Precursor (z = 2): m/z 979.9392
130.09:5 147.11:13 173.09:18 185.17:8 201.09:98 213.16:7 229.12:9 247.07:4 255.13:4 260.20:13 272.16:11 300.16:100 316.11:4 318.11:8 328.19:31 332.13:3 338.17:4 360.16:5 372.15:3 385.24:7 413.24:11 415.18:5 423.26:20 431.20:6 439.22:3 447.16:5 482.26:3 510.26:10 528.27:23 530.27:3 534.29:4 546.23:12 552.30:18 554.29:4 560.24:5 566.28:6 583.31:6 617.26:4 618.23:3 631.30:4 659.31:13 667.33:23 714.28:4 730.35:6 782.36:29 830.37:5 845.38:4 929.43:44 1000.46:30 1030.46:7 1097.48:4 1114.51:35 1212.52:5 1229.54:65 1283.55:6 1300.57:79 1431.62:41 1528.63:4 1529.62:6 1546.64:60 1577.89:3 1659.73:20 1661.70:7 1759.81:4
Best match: AEVLDMADNAFDDEYLK
Estimated probability: 0.99
Theoretical neutral mass: 1957.8615 Da; Error: +1.2 ppm; Backbone bonds with an ion: 15 of 16; Protein match: Ecto-ADP-ribosyltransferase 3 (ART3, Q13508); Position in protein: 26-42; Species: Homo sapiens; Precursor neutral mass: 1957.864 Da; Residues whose order the peaks leave open: A1-E2
Fragment annotation:
147.11: y1 +K
260.20: y2 +L
423.26: y3 +Y
552.30: y4 +E
667.33: y5 +D
782.36: y6 +D
929.43: y7 +F
1000.46: y8 +A
1114.51: y9 +N
1229.54: y10 +D
1300.57: y11 +A
1431.62: y12 +M
1546.64: y13 +D
1659.73: y14 +L
830.37: y14++
201.09: b2 +AE
300.16: b3 +V
413.24: b4 +L
528.27: b5 +D
659.31: b6 +M
730.35: b7 +A
845.38: b8 +D
1030.46: b10 +NA
130.09: y1-NH3
534.29: y4-H2O
1097.48: y9-NH3
1283.55: y11-NH3
1528.63: y13-H2O
1529.62: y13-NH3
510.26: b5-H2O
173.09: a2
272.16: a3
385.24: a4
185.17: int VL-CO
213.16: int VL
229.12: int EV
247.07: int DM
318.11: int DMA
328.19: int VLD
360.16: int LDM
372.15: int ADNA
431.20: int LDMA

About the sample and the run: The sample derives from Homo sapiens. Proteins were proteolysed with trypsin. Fragmentation method: HCD.